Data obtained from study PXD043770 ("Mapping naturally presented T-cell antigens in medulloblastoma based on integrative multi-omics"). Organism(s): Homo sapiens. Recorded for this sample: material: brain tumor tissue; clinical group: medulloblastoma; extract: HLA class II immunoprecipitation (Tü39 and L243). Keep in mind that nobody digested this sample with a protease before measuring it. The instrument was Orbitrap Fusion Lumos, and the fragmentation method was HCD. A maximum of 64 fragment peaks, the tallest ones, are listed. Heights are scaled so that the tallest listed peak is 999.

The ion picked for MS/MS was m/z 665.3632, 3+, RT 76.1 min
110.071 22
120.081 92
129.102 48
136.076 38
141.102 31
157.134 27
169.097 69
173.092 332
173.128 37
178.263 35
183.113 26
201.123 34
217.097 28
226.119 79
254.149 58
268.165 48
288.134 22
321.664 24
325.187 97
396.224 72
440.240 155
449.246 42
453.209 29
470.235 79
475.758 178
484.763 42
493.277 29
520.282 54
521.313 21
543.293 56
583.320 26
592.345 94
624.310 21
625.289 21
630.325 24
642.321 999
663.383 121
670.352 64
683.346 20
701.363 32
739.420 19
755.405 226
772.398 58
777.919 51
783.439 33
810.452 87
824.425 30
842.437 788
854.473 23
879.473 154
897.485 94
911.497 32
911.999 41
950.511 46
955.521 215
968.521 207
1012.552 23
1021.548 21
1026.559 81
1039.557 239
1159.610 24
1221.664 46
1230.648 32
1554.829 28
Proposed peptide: APVPQVAFSAALSLPRSEPG
Confidence: secure
Lower-ranked matches: n/a
Modified residues: none; Mass error: +2.3 ppm; Matched intensity: 79%; Bonds covered: 13 of 19; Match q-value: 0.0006
Matched peaks:
110.071 22 n/a
120.081 92 imm(F)
129.102 48 n/a
136.076 38 n/a
141.102 31 a2
157.134 27 n/a
169.097 69 b2
173.092 332 y2
173.128 37 internal-LS-CO
178.263 35 n/a
183.113 26 internal-LS-H2O
201.123 34 internal-LS
217.097 28 n/a
226.119 79 internal-PQ
254.149 58 n/a
268.165 48 b3
288.134 22 n/a
321.664 24 y6(2+)
325.187 97 internal-VPQ
396.224 72 internal-PQVA
440.240 155 n/a
449.246 42 n/a
453.209 29 n/a
470.235 79 internal-PRSE
475.758 178 n/a
484.763 42 n/a
493.277 29 b5
520.282 54 n/a
521.313 21 n/a
543.293 56 internal-PQVAF
583.320 26 n/a
592.345 94 b6
624.310 21 y6-H2O
625.289 21 y6-NH3
630.325 24 internal-PQVAFS
642.321 999 y6
663.383 121 b7
670.352 64 n/a
683.346 20 n/a
701.363 32 n/a
739.420 19 n/a
755.405 226 y7
772.398 58 n/a
777.919 51 n/a
783.439 33 n/a
810.452 87 b8
824.425 30 y8-H2O
842.437 788 y8
854.473 23 n/a
879.473 154 b9-H2O
897.485 94 b9
911.497 32 b18(2+)
911.999 41 b18(2+) isotope
950.511 46 b10-H2O
955.521 215 y9
968.521 207 b10
1012.552 23 n/a
1021.548 21 b11-H2O
1026.559 81 y10
1039.557 239 b11
1159.610 24 n/a
1221.664 46 b13-H2O
1230.648 32 n/a
1554.829 28 n/a